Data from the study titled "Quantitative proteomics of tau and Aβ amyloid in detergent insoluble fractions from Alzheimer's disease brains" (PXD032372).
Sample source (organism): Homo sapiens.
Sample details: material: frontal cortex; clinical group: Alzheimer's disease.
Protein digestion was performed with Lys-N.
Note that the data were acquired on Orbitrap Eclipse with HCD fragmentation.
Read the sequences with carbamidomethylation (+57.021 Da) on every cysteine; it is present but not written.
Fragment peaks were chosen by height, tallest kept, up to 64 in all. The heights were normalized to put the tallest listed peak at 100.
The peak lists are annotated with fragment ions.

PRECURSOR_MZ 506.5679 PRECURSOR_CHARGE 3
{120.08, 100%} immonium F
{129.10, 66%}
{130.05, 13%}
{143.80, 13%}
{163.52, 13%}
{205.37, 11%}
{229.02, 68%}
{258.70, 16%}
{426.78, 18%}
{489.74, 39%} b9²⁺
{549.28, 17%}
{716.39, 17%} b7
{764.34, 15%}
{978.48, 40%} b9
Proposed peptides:
* KRMAGTAFDFENM | 60%